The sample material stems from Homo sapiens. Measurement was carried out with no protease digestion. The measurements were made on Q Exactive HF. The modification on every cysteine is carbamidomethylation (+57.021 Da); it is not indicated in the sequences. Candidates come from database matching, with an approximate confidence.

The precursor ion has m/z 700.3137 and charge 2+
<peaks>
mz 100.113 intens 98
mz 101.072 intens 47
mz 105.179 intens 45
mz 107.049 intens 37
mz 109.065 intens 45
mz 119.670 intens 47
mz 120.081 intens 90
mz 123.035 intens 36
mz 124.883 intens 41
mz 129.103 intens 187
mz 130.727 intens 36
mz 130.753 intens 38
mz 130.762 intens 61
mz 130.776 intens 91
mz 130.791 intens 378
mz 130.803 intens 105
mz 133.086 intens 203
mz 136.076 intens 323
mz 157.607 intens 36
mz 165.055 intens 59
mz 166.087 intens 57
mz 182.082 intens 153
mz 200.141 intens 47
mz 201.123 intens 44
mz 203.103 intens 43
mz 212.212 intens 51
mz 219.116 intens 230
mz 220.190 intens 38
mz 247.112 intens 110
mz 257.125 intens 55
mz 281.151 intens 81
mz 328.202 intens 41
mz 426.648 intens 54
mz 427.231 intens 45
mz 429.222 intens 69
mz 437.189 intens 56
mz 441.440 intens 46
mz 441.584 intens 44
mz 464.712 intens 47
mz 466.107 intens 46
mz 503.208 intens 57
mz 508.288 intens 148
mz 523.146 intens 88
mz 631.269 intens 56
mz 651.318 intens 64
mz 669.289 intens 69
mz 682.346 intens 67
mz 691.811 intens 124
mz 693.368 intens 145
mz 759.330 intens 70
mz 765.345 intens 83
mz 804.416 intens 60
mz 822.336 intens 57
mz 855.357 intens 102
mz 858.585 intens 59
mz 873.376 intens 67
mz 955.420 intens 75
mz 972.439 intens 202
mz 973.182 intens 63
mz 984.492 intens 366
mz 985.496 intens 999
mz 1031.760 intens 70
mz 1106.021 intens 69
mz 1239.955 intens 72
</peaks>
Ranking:
1) TTDGQQQNVM(+15.99)VY	99%
Theoretical neutral mass: 1398.6085 Da | Precursor mass error: +3.1 ppm | Explained intensity: 19% | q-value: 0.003 | Organism: Homo sapiens | Observed mass: 1398.613 Da
Peak identities: Y immonium (136.076) | b9 (972.439) | y1 (182.082) | b8-18 (855.357) | y2 (281.151) | b9-17 (955.420) | b7 (759.330) | b8 (873.376) | b5 (503.208) | b6 (631.269) | Q immonium (101.072) | b2 (203.103)